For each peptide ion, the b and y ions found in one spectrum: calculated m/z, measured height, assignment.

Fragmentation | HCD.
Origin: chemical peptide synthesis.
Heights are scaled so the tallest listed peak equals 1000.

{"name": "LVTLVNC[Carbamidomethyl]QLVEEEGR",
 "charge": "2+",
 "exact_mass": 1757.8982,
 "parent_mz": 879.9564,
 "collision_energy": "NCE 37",
 "masses": [175.12,213.16,232.14,314.21,361.18,427.29,490.23,526.36,619.27,718.34,831.42,959.48,1119.51,1233.55,1332.62,1445.71,1546.75],
 "heights": [130,820,390,850,260,140,320,30,420,380,330,220,380,1000,450,130,160],
 "ion": ["y1","b2","y2","b3","y3","b4","y4","b5","y5","y6","y7","y8","y9","y10","y11","y12","y13"]}

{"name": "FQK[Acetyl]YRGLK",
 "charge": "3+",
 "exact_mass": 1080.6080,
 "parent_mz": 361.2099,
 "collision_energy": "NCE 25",
 "masses": [147.11,237.16,276.13,317.22,318.70,403.75,411.72,446.24,467.78,473.32,636.38,806.49],
 "heights": [130,10,70,20,110,1000,20,20,450,20,60,20],
 "ion": ["y1","y4(2+)","b2","y3","y5(2+)","y6(2+)","b6(2+)","b3","y7(2+)","y4","y5","y6"]}

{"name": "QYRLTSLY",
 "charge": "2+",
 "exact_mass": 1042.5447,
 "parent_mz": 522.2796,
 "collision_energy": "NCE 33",
 "masses": [182.08,295.17,331.68,375.20,431.74,448.23,561.31,662.36,749.39,752.43,862.48,915.49],
 "heights": [1000,220,20,50,40,80,30,100,800,100,520,50],
 "ion": ["y1","y2","b5(2+)","b6(2+)","b7(2+)","b3","b4","b5","b6","y6","b7","y7"]}

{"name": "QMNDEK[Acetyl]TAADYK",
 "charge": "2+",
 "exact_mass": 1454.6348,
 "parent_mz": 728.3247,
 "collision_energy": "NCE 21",
 "masses": [147.11,260.11,310.18,374.15,425.20,484.24,489.18,496.24,567.28,598.78,618.22,664.30,668.33,788.32,838.43,889.37,960.41,967.47,1031.45,1082.50,1146.47,1196.54,1327.58],
 "heights": [240,390,760,40,520,30,80,480,640,340,180,200,1000,100,680,40,40,320,40,320,230,800,40],
 "ion": ["y1","b2","y2","b3","y3","y8(2+)","b4","y4","y5","y10(2+)","b5","y11(2+)","y6","b6","y7","b7","b8","y8","b9","y9","b10","y10","y11"]}

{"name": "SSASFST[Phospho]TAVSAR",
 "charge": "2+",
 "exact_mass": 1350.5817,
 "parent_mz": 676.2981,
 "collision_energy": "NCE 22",
 "masses": [175.12,246.16,333.14,333.19,432.26,480.21,503.29,553.75,589.27,604.34,785.36,872.39,1019.46,1106.49],
 "heights": [140,100,210,1000,200,120,290,160,330,140,110,730,570,350],
 "ion": ["y1","y2","b4","y3","y4","b5","y5","y10(2+)","y11(2+)","y6","y7","y8","y9","y10"]}

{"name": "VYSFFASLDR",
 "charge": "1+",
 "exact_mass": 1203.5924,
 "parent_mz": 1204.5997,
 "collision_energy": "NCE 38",
 "masses": [175.12,263.14,290.15,350.17,403.23,490.26,497.24,561.30,644.31,708.37,855.44,942.47,1105.53],
 "heights": [1000,630,80,570,70,100,40,80,20,50,30,30,10],
 "ion": ["y1","b2","y2","b3","y3","y4","b4","y5","b5","y6","y7","y8","y9"]}

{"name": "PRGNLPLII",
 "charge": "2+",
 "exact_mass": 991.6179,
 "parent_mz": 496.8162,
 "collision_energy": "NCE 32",
 "masses": [132.10,245.19,254.16,269.66,318.18,374.73,425.23,455.32,538.31,635.36,748.45,861.53],
 "heights": [80,160,10,20,630,90,20,10,260,30,1000,110],
 "ion": ["y1","y2","b2","b5(2+)","b6(2+)","b7(2+)","b4","y4","b5","b6","b7","b8"]}

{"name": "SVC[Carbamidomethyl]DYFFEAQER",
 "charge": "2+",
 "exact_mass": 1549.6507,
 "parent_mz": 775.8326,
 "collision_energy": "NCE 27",
 "masses": [175.12,187.11,304.16,347.14,432.22,462.17,503.26,545.25,625.23,632.30,682.78,772.30,779.37,919.37,926.44,1089.50,1204.53,1364.56],
 "heights": [90,240,110,180,180,190,400,10,80,500,240,40,1000,10,980,450,430,400],
 "ion": ["y1","b2","y2","b3","y3","b4","y4","y8(2+)","b5","y5","y10(2+)","b6","y6","b7","y7","y8","y9","y10"]}

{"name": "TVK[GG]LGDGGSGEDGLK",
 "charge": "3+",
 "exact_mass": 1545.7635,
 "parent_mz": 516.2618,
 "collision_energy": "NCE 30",
 "masses": [147.11,201.12,260.20,317.22,353.17,364.70,381.69,432.25,443.26,556.35,561.29,618.31,673.83,705.34,723.37,728.39,762.36,819.38,934.41,991.43,1104.52],
 "heights": [190,450,40,300,200,40,60,250,160,50,140,880,1000,500,90,50,250,490,150,750,170],
 "ion": ["y1","b2","y2","y3","y7(2+)","b6(2+)","y8(2+)","y4","b3","b4","y5","y6","y13(2+)","y7","y14(2+)","b6","y8","y9","y10","y11","y12"]}

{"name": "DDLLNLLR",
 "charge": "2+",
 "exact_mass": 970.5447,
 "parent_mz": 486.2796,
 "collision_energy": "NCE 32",
 "masses": [175.12,231.06,288.20,344.15,401.29,457.23,515.33,628.41,741.50,856.53],
 "heights": [170,300,120,220,140,10,1000,960,270,10],
 "ion": ["y1","b2","y2","b3","y3","b4","y4","y5","y6","y7"]}

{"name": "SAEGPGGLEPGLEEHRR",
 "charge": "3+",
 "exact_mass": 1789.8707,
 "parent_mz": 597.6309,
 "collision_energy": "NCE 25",
 "masses": [159.08,288.12,345.14,497.26,561.79,597.32,618.33,646.84,675.35,723.88,752.39,808.89,816.91],
 "heights": [350,120,100,190,160,60,130,240,230,880,1000,20,380],
 "ion": ["b2","b3","b4","y8(2+)","y9(2+)","y4","y10(2+)","y11(2+)","y12(2+)","y13(2+)","y14(2+)","b16(2+)","y15(2+)"]}